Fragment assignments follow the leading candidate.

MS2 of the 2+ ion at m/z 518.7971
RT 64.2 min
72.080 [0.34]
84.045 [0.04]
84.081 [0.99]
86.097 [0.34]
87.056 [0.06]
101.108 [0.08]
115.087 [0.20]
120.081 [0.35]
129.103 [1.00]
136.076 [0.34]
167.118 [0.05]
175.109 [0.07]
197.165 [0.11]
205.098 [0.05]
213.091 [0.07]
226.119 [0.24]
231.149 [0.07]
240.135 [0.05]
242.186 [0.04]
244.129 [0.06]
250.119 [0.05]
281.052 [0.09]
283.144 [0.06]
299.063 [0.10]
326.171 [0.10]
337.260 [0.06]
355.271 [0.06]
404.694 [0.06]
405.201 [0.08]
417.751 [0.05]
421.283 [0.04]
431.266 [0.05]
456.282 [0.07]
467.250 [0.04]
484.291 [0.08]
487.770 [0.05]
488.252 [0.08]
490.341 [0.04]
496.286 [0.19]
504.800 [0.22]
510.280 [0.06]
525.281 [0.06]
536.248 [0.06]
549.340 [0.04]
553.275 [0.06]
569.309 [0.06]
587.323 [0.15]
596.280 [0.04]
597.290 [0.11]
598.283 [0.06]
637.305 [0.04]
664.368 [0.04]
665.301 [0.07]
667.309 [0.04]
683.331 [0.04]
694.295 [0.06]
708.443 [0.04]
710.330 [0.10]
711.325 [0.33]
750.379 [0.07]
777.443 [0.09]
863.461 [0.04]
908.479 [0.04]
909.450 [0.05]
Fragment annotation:
  84.081 immonium K-NH3
  120.081 immonium F
  72.080 immonium V
  86.097 immonium L/I
  777.443 y7
  101.108 a1
  488.252 b4
  175.109 y2
  510.280 precursor-NH3^2
  664.368 y6
  908.479 y8
  549.340 y5
Peptide call: KMIDKVFGV - near certain, 98%
Calculated monoisotopic mass: 1035.5787 Da | Mass error: +0.9 ppm | Bonds covered: 5 of 8 | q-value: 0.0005 | From protein: Centrosomal protein of 170 kDa (CEP170, Q5SW79) | Protein positions: 518-526 | Order not shown by the fragments: K5-F7, G8-V9

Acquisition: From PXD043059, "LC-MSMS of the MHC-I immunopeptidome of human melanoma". The sample was sourced from Homo sapiens. Recorded for this sample: extract: MHC class I immunoprecipitated peptides. The peptides under study were measured in the absence of a protease digestion step. Mass spectrometer: orbitrap.